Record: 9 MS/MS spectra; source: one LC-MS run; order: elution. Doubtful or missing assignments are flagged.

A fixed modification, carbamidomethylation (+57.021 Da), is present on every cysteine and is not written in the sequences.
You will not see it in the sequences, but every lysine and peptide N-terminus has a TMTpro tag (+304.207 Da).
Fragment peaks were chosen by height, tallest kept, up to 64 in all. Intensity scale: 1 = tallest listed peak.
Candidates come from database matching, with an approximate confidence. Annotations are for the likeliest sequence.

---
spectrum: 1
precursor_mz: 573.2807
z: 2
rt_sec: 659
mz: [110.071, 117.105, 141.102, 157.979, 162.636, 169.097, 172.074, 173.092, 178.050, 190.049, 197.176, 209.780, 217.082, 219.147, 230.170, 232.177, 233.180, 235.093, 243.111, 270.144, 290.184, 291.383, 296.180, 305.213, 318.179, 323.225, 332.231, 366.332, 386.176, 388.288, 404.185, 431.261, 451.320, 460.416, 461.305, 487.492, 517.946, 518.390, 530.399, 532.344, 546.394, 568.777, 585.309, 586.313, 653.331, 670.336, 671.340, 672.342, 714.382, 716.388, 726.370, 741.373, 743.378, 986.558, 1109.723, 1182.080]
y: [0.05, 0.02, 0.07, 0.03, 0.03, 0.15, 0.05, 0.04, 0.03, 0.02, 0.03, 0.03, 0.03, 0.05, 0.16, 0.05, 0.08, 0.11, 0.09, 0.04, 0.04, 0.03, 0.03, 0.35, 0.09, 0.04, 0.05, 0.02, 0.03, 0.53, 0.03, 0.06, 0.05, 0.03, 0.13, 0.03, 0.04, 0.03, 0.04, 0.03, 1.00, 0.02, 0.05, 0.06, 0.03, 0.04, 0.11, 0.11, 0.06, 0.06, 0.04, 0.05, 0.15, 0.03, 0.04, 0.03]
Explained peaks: -
Possible peptides: no confident match

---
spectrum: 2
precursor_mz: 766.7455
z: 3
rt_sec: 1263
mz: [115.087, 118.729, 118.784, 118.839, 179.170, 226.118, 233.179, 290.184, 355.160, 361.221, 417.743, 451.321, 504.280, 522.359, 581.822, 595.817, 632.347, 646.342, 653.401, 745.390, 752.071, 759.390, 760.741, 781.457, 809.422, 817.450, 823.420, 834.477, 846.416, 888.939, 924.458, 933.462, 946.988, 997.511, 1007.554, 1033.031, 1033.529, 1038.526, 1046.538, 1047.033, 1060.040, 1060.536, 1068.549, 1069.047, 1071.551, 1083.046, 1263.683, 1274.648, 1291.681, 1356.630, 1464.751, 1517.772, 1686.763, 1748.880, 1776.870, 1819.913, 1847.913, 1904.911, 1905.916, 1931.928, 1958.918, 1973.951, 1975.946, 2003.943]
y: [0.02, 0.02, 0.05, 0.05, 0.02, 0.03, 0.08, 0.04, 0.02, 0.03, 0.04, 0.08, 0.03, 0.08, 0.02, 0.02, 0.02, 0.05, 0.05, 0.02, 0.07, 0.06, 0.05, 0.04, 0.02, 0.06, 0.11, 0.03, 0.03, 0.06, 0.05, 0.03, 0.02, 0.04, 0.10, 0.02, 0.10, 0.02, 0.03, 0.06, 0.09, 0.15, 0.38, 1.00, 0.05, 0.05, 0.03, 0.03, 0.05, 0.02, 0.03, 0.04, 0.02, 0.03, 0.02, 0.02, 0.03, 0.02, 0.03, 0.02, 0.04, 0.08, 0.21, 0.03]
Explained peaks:
b12++ 823.42
y6+ 1007.55
y2+ 522.36
y1+ 451.32
b11++ 759.39
b5-NH3+ 817.45
b13++ 888.94
b9+ 1291.68
y3+ 653.40
b14++ 924.46
b9++ 646.34
parent-H2O+++ 760.74
y4+ 781.46
b5++ 417.74
b11+ 1517.77
a9+ 1263.68
a13+ 1748.88
y10+ 1464.75
b5+ 834.48
b14+ 1847.91
b9-NH3+ 1274.65
y6++ 504.28
b8++ 595.82
int. PEQ 355.16
a14+ 1819.91
b13+ 1776.87
y14++ 946.99
Possible peptides:
1) TNGTRPQMTPEQMAK (0.99)
Calculated mass: 2297.2117 Da

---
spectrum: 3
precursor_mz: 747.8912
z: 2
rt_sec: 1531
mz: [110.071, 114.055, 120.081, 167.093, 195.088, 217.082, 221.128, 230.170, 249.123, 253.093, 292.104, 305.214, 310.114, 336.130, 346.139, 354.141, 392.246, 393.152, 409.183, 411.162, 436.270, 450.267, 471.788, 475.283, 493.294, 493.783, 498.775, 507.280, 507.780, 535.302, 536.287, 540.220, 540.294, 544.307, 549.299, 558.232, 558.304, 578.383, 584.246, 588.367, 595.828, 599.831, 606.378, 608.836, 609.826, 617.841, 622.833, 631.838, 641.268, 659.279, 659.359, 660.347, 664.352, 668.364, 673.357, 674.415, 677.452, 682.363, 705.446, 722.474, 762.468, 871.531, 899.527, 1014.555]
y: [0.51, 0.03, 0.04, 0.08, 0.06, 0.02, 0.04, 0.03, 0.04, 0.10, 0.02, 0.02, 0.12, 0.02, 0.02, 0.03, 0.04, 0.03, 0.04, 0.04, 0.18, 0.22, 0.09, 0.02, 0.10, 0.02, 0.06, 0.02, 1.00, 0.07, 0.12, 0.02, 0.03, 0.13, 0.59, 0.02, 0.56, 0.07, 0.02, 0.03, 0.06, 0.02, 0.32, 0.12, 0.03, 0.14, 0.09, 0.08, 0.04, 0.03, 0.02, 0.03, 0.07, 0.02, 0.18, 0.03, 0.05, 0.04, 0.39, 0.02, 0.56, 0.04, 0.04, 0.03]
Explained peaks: -
Possible peptides: no reliable match

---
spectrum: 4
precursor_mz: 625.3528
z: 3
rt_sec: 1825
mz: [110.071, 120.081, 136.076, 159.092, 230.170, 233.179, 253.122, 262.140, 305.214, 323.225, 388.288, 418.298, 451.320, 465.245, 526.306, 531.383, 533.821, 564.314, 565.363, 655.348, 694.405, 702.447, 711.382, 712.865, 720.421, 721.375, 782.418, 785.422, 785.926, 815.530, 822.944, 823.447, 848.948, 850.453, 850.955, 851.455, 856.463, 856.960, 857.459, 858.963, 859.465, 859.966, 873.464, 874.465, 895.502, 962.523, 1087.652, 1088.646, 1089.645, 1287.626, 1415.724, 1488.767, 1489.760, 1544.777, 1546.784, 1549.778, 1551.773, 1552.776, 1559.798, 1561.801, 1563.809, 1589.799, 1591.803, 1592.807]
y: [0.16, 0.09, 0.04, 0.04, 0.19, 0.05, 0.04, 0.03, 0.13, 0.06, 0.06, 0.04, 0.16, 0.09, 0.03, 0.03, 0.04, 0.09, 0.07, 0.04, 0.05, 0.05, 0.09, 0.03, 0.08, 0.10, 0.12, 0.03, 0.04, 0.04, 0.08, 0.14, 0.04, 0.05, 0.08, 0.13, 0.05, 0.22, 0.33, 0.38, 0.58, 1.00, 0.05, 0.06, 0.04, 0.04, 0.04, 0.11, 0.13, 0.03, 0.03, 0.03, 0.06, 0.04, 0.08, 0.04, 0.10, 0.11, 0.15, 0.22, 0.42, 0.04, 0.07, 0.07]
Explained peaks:
y1+ 451.32
y4+ 823.45
whole tag 305.21
b4+ 782.42
immonium F 120.08
b3+ 711.38
b2+ 564.31
b1+ 465.25
y2+ 565.36
y3+ 694.41
b5+ 895.50
b8++ 655.35
y5-NH3+ 962.52
b6++ 526.31
Possible peptides:
1) CVFALREENK (0.90)
Calculated mass: 1873.0377 Da

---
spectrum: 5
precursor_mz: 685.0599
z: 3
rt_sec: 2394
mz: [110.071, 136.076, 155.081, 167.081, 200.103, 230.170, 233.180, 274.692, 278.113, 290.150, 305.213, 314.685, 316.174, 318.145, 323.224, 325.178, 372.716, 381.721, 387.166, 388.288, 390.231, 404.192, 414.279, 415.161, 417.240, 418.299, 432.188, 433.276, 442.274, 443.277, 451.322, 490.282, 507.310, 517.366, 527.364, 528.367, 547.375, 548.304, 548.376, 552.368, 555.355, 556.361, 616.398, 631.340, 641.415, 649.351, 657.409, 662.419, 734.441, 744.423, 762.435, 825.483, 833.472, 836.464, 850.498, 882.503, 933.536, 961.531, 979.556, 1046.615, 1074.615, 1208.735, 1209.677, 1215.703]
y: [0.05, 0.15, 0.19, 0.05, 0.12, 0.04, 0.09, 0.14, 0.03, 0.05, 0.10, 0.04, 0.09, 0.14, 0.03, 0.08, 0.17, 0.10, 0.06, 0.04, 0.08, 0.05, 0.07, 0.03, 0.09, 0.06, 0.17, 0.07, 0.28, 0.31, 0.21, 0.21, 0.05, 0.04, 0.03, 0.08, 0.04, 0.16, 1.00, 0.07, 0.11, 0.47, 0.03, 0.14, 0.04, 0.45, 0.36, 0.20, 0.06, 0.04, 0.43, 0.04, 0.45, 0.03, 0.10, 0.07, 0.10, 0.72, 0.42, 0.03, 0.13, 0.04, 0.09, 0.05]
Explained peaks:
y2+ 548.38
b6+ 961.53
b3+ 649.35
b5+ 833.47
b4+ 762.44
y6+ 979.56
y6++ 490.28
y1+ 451.32
y3+ 662.42
int. PG 155.08
int. PGYN 432.19
b2+ 548.30
immonium Y 136.08
b3-H2O+ 631.34
int. PGY 318.15
y2++ 274.69
b7+ 1074.62
int. AQ 200.10
whole tag 305.21
a6+ 933.54
b1+ 433.28
y5+ 882.50
a4+ 734.44
b4-H2O+ 744.42
y4+ 825.48
int. YN 278.11
a7+ 1046.62
Possible peptides:
1) QDTLAQIPGYNPK (0.99)
Calculated mass: 2052.1501 Da

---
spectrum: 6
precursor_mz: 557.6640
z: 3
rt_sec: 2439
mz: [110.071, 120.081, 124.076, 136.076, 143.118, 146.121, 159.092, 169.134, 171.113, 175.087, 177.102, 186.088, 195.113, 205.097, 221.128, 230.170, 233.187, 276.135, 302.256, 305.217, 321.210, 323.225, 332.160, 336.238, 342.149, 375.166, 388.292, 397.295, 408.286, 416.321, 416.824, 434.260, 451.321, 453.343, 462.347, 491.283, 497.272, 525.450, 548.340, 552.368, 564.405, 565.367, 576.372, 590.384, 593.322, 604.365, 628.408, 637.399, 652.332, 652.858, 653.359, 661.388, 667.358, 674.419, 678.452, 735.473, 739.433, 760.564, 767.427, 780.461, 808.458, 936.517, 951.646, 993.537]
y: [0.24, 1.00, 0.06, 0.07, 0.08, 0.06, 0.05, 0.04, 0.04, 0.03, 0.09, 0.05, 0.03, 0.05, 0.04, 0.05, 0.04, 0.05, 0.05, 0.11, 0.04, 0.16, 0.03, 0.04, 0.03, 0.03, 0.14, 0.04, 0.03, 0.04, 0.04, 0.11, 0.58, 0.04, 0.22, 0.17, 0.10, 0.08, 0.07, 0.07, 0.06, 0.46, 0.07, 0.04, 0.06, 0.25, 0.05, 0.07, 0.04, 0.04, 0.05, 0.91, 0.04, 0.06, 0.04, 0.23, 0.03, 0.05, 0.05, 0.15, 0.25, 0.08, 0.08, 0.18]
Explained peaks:
immonium F 120.08
b4+ 661.39
y1+ 451.32
y2+ 565.37
b3+ 604.37
b5+ 808.46
y4+ 735.47
b7+ 993.54
b2+ 491.28
a5+ 780.46
b1+ 434.26
whole tag 305.22
int. GF-CO 177.10
int. GL-CO 143.12
b6+ 936.52
y2-NH3+ 548.34
a3+ 576.37
int. FQ 276.14
int. GF 205.10
int. QG 186.09
int. GL 171.11
y3+ 678.45
Possible peptides:
1) EGLGFQGLNK (0.99)
Calculated mass: 1669.9649 Da

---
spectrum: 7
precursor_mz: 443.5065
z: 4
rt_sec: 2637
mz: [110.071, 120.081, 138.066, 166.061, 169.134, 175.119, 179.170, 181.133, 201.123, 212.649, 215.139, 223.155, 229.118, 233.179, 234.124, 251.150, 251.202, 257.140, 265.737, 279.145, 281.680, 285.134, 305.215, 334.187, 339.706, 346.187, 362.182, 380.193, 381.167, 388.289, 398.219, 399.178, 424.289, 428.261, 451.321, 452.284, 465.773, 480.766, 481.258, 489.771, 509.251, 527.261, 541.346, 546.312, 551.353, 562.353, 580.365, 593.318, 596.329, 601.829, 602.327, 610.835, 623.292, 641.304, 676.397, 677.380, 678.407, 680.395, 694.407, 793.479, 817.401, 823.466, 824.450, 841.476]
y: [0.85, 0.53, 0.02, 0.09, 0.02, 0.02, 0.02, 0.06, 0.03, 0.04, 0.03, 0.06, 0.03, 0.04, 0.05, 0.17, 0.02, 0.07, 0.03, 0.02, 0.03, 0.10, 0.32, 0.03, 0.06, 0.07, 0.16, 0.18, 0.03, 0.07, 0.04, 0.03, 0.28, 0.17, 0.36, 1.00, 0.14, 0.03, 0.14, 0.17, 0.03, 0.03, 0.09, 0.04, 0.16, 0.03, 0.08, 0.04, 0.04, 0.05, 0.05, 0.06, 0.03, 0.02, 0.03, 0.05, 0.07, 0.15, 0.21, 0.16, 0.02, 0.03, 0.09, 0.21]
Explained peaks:
b1+ 452.28
immonium H 110.07
immonium F 120.08
y1+ 451.32
whole tag 305.22
a1+ 424.29
y4+ 841.48
y3+ 694.41
int. EIH 380.19
y5++ 489.77
int. IH 251.15
int. EIH-H2O 362.18
b4+ 793.48
b2+ 551.35
b3+ 680.40
y5-NH3++ 481.26
b5++ 465.77
int. HF 285.13
y4-NH3+ 824.45
y2+ 580.37
int. HF-CO 257.14
int. IH-CO 223.16
y7++ 610.84
y7-NH3++ 602.33
y7-H2O++ 601.83
y3-NH3+ 677.38
int. IHF 398.22
y6++ 546.31
b7++ 596.33
y2-H2O++ 281.68
y5-H2O++ 480.77
int. EIHF 527.26
y2-H2O+ 562.35
int. HFN 399.18
int. VE-CO 201.12
int. VE 229.12
y4-H2O+ 823.47
y3-H2O+ 676.40
Possible peptides:
1) FVEIHFNEK (0.99)
Calculated mass: 1769.9962 Da

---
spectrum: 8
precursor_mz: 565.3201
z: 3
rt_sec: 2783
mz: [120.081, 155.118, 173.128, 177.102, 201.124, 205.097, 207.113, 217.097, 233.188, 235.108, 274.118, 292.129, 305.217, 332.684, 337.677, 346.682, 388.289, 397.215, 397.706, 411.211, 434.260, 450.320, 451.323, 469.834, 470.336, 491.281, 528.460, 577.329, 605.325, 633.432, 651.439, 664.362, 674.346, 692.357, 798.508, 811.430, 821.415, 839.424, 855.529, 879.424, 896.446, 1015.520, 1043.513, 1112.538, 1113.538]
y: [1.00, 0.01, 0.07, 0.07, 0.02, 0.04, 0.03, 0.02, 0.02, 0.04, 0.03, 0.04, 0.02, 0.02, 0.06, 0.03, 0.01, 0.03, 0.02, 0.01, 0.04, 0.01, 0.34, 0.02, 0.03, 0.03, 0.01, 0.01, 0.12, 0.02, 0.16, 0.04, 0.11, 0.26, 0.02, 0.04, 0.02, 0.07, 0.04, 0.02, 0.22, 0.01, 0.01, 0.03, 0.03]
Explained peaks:
immonium F 120.08
y1+ 451.32
b4+ 692.36
b6+ 896.45
y3+ 651.44
b3+ 605.33
b4-H2O+ 674.35
b5+ 839.42
int. SL-CO 173.13
int. FG-CO 177.10
b1+ 434.26
a5+ 811.43
y5+ 855.53
a4+ 664.36
int. FG 205.10
int. SF 235.11
int. SFG 292.13
int. SFG-H2O 274.12
b2+ 491.28
int. SF-CO 207.11
b8-H2O+ isotope 1113.54
b8-H2O+ 1112.54
b5-H2O+ 821.42
int. SL 201.12
y4+ 798.51
whole tag 305.22
b6-NH3+ 879.42
int. SF-H2O 217.10
y3-H2O+ 633.43
a3+ 577.33
b7+ 1043.51
a7+ 1015.52
Possible peptides:
1) EGNSFGFSLK (0.99)
Calculated mass: 1692.9332 Da

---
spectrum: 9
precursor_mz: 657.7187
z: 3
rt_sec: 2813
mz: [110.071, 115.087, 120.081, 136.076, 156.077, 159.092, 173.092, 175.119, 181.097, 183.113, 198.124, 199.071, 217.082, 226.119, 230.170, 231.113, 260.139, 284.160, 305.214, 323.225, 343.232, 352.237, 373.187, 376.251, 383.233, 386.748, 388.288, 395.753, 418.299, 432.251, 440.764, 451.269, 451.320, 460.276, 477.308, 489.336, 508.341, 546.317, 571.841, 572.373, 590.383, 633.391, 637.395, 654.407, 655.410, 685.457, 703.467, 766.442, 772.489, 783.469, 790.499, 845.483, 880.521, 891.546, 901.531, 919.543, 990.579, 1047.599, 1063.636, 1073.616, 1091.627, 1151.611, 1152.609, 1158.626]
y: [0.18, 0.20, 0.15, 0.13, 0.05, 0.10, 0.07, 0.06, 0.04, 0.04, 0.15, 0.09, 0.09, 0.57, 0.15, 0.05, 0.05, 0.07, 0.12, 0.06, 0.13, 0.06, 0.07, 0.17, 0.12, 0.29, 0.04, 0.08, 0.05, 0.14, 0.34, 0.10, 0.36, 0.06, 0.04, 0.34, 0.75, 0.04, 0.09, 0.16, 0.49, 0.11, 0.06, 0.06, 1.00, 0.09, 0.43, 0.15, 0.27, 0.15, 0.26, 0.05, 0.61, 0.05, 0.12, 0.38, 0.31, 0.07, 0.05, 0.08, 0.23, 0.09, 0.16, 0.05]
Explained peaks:
y3+ 655.41
y2+ 508.34
y5+ 880.52
int. PQ 226.12
b3+ 590.38
b4+ 703.47
b6+ 919.54
y1+ 451.32
y5++ 440.76
b2+ 489.34
b7+ 990.58
b5-H2O+ 772.49
b5+ 790.50
b8+ 1091.63
b1+ 376.25
b3-H2O+ 572.37
immonium F 120.08
y4+ 783.47
int. PQ-CO 198.12
y4-NH3+ 766.44
y5-NH3++ 432.25
b6-H2O+ 901.53
whole tag 305.21
int. SE 217.08
int. SE-H2O 199.07
b4-H2O+ 685.46
b8-H2O+ 1073.62
int. AT 173.09
int. PQF 373.19
y3-H2O+ 637.40
a8+ 1063.64
a6+ 891.55
Possible peptides:
1) AITLSEATPQFGK (0.99)
Calculated mass: 1970.1334 Da

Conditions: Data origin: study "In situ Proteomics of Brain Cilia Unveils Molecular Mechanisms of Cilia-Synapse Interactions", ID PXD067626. Sample: Mus musculus. Conditions of this sample: extract: streptavidin-enriched biotinylated proteins; fraction: fraction 6. Proteins were digested with trypsin. Fragmentation = HCD.